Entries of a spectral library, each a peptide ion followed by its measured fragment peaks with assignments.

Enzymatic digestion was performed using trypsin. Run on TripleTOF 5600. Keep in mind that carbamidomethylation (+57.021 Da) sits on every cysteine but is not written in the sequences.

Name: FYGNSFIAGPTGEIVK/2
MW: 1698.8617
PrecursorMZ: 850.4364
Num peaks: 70
110.070 3
120.081 5 immonium F
136.072 7
147.110 5 y1
246.179 4 y2
256.127 2 internal GPT
272.168 3
283.145 26 a2
284.191 2
311.140 11 b2
335.136 5 internal YGN
343.127 3
359.269 7 y3
367.169 3
437.174 3
442.198 6
482.194 6 b4
502.236 3
513.227 6
527.278 3
545.323 7 y5
551.220 5 b5-H2O
552.212 4 b5-NH3
555.269 4
569.236 7 b5
626.319 5
653.272 5
654.339 5
671.283 5
699.273 6 b6-NH3
716.304 5 b6
725.394 7
743.426 14 y7
800.450 100 y8
811.389 7 b7-H2O
812.363 15 b7-NH3
829.388 7 b7
841.440 11 parent-H2O^2
863.446 6
871.491 96 y9
882.413 5 b8-H2O
883.412 11 b8-NH3
900.420 15 b8
922.408 3
934.487 5
957.461 5 b9
958.399 3
960.433 3
967.477 2
984.576 50 y10
1091.503 3
1117.298 2
1130.779 2
1131.648 27 y11
1132.619 3
1149.562 2
1196.630 2
1218.693 15 y12
1266.589 3
1284.566 2
1332.687 6
1332.757 2
1341.620 3 b13
1372.733 2 y14-NH3
1389.739 30 y14
1454.683 3 b14
1466.713 1
1507.585 1
1553.772 9 b15
1563.769 2
Certainty: 99%

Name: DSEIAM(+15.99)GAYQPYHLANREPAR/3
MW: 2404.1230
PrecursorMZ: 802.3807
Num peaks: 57
110.075 4
129.101 4
136.071 4
147.108 3
171.079 3
175.118 6 y1
185.087 3
199.071 4
216.095 9
243.121 4
269.135 4
276.156 4
314.100 21 b3-H2O
330.164 5
332.110 16 b3
343.211 5 y3
385.119 3
445.194 5 b4
476.278 4
498.226 5 b5-H2O
516.231 9 b5
637.002 4
639.337 11
662.349 15 y11^2
663.257 8 b6
669.328 16
678.340 35
692.017 4 y18^3
717.865 4 y12-NH3^2
726.376 4 y12^2
796.384 9 parent-H2O^3
807.908 13 y13^2
843.443 6 y14^2
853.479 6
948.977 18 y17-CH4SO^2
954.515 15
980.979 29 y17^2
1037.532 11 y18^2
1051.524 6
1069.539 9
1112.468 3
1122.564 3
1140.579 30
1167.541 4
1209.595 3 y10-NH3
1238.428 3
1306.652 6 y11-NH3
1306.717 6
1742.876 31 y15
1825.898 8
1829.150 1
1862.650 1
1889.914 23 y16
1918.538 1
1985.876 1
1993.318 1
2405.127 100 parent
Certainty: 99%

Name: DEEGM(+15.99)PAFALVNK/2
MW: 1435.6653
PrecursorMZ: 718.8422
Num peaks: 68
110.072 5
129.102 3 y1-H2O
147.111 3 y1
175.120 3
216.095 3
217.085 9 a2
226.119 3
241.081 3
245.078 17 b2
261.156 4 y2
316.103 10
316.160 4
326.100 3
329.189 4
360.223 11 y3
373.161 4
374.123 6 b3
387.199 6
392.162 4
431.139 17 b4
472.290 4
473.305 11 y4
478.160 5
484.194 5
486.186 7
500.286 16 internal PAFAL
505.227 6
514.179 5 b5-CH4SO
542.159 7
544.350 13 y5
560.173 8 b5-H2O
578.175 14 b5
596.805 4 y11^2
598.376 6
625.805 22
661.316 14 y12^2
686.843 6 parent-CH4SO^2
691.408 10 y6
709.854 4
760.379 9
762.455 7 y7
779.413 3
842.445 3
859.508 100 y8
863.968 4
869.800 3
893.336 5 b8
896.459 3
934.406 3
946.374 3 b9-H2O
1006.537 14 y9
1048.574 3
1049.558 2
1063.542 16 y10
1063.608 2
1077.452 3 b10
1107.576 3
1112.529 3 b11-CH4SO
1113.571 2
1145.534 2
1153.522 2
1174.623 2
1177.535 2
1192.573 2
1220.721 2
1290.571 2 b12
1435.781 21
1627.831 4
Certainty: 99%

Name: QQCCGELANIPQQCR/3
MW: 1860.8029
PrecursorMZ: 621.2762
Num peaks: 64
110.069 3
115.087 2
129.098 3
130.094 2
141.069 2
175.120 6 y1
186.085 3
209.103 2
222.083 2
239.114 3 b2-H2O
240.102 5 b2-NH3
257.124 3 b2
276.155 2
292.091 3
318.123 3 y2-NH3
335.151 5 y2
344.665 6 y5^2
347.104 4 internal CGE
353.159 3
354.180 5 internal PQQ
399.141 2 b3-H2O
400.128 7 b3-NH3
417.162 4 b3
428.172 2
438.669 3
463.214 3 y3
474.189 3
507.134 5 internal CCGE
509.130 2
531.210 5
532.164 2
574.243 2 y4-NH3
577.175 3 b4
578.748 2
587.753 6
591.270 7 y4
592.211 2
618.162 3
628.283 3
654.275 2
671.291 6 y5-NH3
688.319 100 y5
745.221 5
746.236 8 b6-NH3
763.248 16 b6
801.406 6 y6
858.307 5 b7-H2O
859.299 2 b7-NH3
876.333 9 b7
915.450 6 y7
929.359 3 b8-H2O
930.334 3 b8-NH3
947.364 5 b8
969.453 3 y8-NH3
986.452 1
1041.542 1
1043.412 3 b9-H2O
1044.389 3 b9-NH3
1061.428 8 b9
1139.479 1
1140.427 1
1156.491 1 b10-H2O
1157.459 2 b10-NH3
1174.498 3 b10
Certainty: 99%

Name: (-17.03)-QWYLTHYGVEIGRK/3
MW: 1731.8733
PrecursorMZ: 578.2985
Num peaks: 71
110.071 35 immonium H
119.051 15
130.066 30
136.076 100 immonium Y
175.116 25
177.031 15
201.121 15
211.112 15
215.134 15
221.098 20
239.117 20
249.171 20
270.125 30 a2
277.152 20
298.112 25
317.196 15
338.143 20
345.223 20
360.234 15 y3
433.180 15 a3
456.282 20
461.186 35 b3
473.321 25 y4
477.231 20
479.267 15
530.274 27
580.818 25
602.366 35 y5
630.378 20
636.863 30 y11^2
637.350 30
650.298 15
687.316 20 b11^2
718.384 20 y12^2
719.344 20
733.373 10
758.440 37 y7
793.423 30
838.326 15
887.929 10
905.905 10
921.505 45 y8
922.524 15
932.953 10
964.453 10
975.415 10
985.514 20
1004.044 10
1017.994 4
1030.453 10
1076.461 10
1096.394 10
1132.524 10
1207.431 10
1223.489 10
1453.614 10
1543.664 5
1587.685 5
1614.734 5
1629.625 5
1650.860 5
1698.778 5
1709.740 5
1735.715 5
1739.768 5
1809.728 5
1811.803 5
1816.782 5
1866.068 5
1872.337 5
1973.894 5
Certainty: 99%

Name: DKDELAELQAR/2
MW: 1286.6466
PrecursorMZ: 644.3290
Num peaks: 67
110.072 16
120.082 8
129.104 40
130.085 10
136.077 8
147.112 8
158.093 8 y1-NH3
175.115 18 y1
209.089 16
215.100 10
226.117 24 b2-H2O
238.119 10
242.149 10 internal LQ
244.131 16 b2
258.109 12
272.129 10
286.169 12
314.170 14 internal ELA
324.119 10
330.133 12
341.144 12 b3-H2O
358.155 12
359.153 14 b3
373.193 10
402.184 10
424.206 10
487.300 26 y4
488.207 18 b4
518.227 10
553.292 10
573.287 14 a5
601.279 18 b5
616.332 22 y5
655.286 20 b6-NH3
669.377 8 y6-H2O
687.383 94 y6
688.363 8
770.310 8
773.369 10
782.049 6
800.456 79 y7
801.473 6
803.371 8
854.454 9
864.400 6
911.478 7 y8-H2O
929.497 42 y8
1026.516 4 y9-H2O
1027.518 6 y9-NH3
1042.480 4 b9
1043.522 6
1044.526 100 y9
1066.496 5
1067.442 4
1084.425 4
1086.616 4
1215.500 7
1313.565 5
1652.534 2
1704.575 2
1706.746 2
1715.773 2
1727.819 2
1769.578 2
1782.807 2
1791.571 2
1878.335 2
Certainty: 99%